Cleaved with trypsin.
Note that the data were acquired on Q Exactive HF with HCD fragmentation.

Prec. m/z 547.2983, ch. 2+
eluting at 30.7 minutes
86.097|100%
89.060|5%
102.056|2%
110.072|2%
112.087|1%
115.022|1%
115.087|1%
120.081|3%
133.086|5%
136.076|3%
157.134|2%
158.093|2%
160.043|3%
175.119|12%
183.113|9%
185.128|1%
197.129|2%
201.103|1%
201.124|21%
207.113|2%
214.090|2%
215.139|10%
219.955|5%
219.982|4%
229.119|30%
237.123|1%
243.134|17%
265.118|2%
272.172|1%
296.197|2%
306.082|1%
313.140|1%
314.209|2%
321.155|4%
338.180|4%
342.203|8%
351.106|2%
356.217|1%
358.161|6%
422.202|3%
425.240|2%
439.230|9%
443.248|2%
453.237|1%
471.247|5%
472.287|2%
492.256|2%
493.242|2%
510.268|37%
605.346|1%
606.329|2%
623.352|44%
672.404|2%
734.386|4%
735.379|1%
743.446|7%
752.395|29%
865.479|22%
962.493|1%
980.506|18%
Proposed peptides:
- LDIEIATYR	50%
- LDLEIATYR	50%
Leucine and isoleucine cannot be told apart here.
Fragment ions (first sequence): {"86.097": "imm(L/I)", "102.056": "imm(E)", "112.087": "imm(R-NH3)", "136.076": "imm(Y)", "157.134": "internal-IA-CO", "158.093": "y1-NH3", "175.119": "y1", "185.128": "internal-IA", "201.124": "a2", "215.139": "internal-IE-CO", "229.119": "b2", "237.123": "internal-TY-CO", "243.134": "internal-IE", "265.118": "internal-TY", "314.209": "a3", "321.155": "y2-NH3", "338.180": "y2", "342.203": "b3", "356.217": "internal-IEI", "358.161": "internal-DIE", "422.202": "y3-NH3", "439.230": "y3", "443.248": "a4", "453.237": "b4-H2O", "471.247": "b4", "492.256": "y4-H2O", "493.242": "y4-NH3", "510.268": "y4", "605.346": "y5-H2O", "606.329": "y5-NH3", "623.352": "y5", "734.386": "y6-H2O", "752.395": "y6", "865.479": "y7", "962.493": "y8-H2O", "980.506": "y8"}